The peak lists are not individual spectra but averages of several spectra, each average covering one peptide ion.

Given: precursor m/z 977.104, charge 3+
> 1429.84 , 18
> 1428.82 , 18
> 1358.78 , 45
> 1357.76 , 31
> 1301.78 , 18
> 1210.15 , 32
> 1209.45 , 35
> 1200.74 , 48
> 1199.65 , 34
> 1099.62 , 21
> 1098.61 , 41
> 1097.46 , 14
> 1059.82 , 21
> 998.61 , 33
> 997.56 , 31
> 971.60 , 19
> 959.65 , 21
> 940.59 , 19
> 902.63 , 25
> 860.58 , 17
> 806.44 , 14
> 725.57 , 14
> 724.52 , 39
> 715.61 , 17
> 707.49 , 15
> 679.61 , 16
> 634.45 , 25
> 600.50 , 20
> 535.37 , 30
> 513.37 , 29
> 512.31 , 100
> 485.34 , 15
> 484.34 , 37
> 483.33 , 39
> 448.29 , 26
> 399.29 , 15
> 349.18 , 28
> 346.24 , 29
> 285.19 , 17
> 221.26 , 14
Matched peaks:
484.34 → y4
998.61 → y10
1099.62 → y11
1200.74 → y12
1301.78 → y13
1358.78 → y14
1209.45 → y27++
285.19 → b2
399.29 → b3
512.31 → b4
1097.46 → b11
707.49 → y7-H2O or y24+++
715.61 → y15++ or b15++
1429.84 → y15 or b15
485.34 → y4 M+1
513.37 → b4 M+1
Peptide: HM(ox)NIPSN(deam)GASATSGSAAGTTTGSEGAIHGN(deam)R 55%; alternatively HM(ox)N(deam)IPSN(deam)GASATSGSAAGTTTGSEGAIHGNR 30%

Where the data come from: Organism of origin: Zea mays. How were the ions fragmented? By HCD. Fragment masses are of low resolution, good to about 0.5 m/z.